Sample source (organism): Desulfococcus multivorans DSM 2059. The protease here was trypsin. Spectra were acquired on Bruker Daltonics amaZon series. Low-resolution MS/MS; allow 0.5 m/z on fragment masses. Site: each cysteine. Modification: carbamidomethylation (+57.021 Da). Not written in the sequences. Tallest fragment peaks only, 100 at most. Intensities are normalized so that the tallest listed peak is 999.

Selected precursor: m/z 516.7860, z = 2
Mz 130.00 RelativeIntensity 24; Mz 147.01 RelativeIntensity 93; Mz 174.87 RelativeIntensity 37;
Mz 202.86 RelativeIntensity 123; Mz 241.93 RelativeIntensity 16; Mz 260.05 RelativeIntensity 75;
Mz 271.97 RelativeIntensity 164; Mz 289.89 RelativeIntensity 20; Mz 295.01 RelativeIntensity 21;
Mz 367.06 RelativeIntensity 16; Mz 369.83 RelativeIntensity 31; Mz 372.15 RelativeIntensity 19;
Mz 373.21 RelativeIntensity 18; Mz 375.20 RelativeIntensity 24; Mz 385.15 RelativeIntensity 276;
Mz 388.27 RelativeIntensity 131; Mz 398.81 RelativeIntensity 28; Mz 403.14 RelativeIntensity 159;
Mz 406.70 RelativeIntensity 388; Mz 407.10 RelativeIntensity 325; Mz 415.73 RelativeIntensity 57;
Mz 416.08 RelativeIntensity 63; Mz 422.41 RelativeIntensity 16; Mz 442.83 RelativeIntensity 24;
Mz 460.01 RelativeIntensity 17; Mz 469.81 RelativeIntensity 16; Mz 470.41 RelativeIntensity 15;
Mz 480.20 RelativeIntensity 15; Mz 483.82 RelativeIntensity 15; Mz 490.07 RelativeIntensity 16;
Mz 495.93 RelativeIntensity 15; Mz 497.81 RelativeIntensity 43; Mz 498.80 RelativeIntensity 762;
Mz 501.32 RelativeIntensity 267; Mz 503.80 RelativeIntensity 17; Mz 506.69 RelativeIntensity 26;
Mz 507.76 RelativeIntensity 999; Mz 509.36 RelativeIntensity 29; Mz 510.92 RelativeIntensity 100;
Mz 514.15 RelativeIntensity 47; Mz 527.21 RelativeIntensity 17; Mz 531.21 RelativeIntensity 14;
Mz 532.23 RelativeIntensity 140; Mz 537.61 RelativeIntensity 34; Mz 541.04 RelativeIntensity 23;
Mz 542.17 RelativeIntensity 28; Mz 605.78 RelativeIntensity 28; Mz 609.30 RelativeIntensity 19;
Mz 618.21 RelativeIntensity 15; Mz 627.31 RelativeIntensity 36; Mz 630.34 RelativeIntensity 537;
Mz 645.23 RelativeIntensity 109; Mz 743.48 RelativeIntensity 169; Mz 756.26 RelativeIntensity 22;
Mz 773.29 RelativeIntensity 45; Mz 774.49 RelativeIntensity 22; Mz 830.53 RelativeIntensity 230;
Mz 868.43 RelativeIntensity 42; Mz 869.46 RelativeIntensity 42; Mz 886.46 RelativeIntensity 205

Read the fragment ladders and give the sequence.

The precursor at m/z 516.7860 with charge 2+ has a neutral mass of 1031.557 Da.

With water plus a proton (19.018) as the starting point, the y ladder from the C-terminus reads:
y1 147.01: +127.99 = K/Q
y2 260.05: +113.04 = L/I
y3 388.27: +128.22 = K/Q
y4 501.32: +113.05 = L/I
y5 630.34: +129.02 = E
y6 743.48: +113.14 = L/I
y7 830.53: +87.05 = S
The whole peptide (MH+) lies 202.03 above the last y ion, matching a gap, perhaps A + M, or D + S, or T + T

We read the b series from the N-terminus, starting from a proton (1.007):
b2 202.86: +201.85 = a gap, perhaps A + M, or D + S, or T + T
b4 403.14: +200.28 = a gap, perhaps A + E, or L/I + S, or T + V
b5 532.23: +129.09 = E
b6 645.23: +113.00 = L/I
b7 773.29: +128.06 = K/Q
b8 886.46: +113.17 = L/I
Spacing between the final b ion and MH+ minus water: 128.09 = K/Q

Partial sequence: <gap 201.85>SLEL(K/Q)L(K/Q). Read L as L or I.

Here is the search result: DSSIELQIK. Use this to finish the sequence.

Gap 201.85 -> DS (202.059)
The peptide's calculated mass is 1031.550 Da.

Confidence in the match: firm, 99%
Fragment ions:
147.01 y1+
260.05 y2+
388.27 y3+
501.32 y4+
630.34 y5+
743.48 y6+
830.53 y7+
415.73 y7++
202.86 b2+
403.14 b4+
532.23 b5+
645.23 b6+
773.29 b7+
886.46 b8+
130.00 y1-NH3+
406.70 y7-H2O++
271.97 b3-H2O+
385.15 b4-H2O+
514.15 b5-H2O+
627.31 b6-H2O+
756.26 b7-NH3+
868.43 b8-H2O+
869.46 b8-NH3+
375.20 a4+
507.76 prec-H2O++